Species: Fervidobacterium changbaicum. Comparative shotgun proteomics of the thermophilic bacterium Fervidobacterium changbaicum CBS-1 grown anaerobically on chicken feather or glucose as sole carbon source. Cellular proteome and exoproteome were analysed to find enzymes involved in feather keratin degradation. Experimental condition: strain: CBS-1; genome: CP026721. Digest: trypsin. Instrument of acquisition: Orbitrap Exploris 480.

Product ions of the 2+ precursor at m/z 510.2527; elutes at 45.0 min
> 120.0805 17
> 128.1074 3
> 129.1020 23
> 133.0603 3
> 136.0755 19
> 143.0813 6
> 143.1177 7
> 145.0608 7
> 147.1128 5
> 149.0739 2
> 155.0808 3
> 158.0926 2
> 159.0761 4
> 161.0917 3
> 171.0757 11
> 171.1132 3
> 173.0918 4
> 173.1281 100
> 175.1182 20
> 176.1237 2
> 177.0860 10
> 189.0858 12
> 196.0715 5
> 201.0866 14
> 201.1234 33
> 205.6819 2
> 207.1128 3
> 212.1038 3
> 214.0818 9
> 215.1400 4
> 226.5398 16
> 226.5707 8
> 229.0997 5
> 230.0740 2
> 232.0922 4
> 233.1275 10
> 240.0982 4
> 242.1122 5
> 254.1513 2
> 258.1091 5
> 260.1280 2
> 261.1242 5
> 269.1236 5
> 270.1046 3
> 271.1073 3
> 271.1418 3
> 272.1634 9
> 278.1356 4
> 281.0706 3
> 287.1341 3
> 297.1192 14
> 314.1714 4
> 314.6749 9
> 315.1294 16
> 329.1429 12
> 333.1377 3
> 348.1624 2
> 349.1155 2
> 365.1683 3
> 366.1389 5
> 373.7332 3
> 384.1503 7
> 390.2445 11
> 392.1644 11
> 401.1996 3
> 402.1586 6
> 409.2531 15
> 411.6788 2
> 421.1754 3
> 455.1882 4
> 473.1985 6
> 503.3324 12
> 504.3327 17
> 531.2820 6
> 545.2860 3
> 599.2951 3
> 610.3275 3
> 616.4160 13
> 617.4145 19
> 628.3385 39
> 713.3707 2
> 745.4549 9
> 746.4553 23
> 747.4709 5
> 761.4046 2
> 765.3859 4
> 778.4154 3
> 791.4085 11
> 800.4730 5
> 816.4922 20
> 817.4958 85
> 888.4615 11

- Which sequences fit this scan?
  {"MPYPGGLER": 0.98}

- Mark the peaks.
  136.0755  imm Y
158.0926  y1-NH3
175.1182  y1
176.1237  y1+i
229.0997  b2
287.1341  y2-NH3
314.6749  y6(2+)
392.1644  b3
531.2820  y5
610.3275  y6-H2O
628.3385  y6
791.4085  y7
888.4615  y8
Further peaks fit a co-eluting peptide: SIAEILSKR [z=2] - b2 201.1234, y3 390.2445, b4 401.1996, y4 503.3324, y5 616.4160, y6 745.4549, y7 816.4922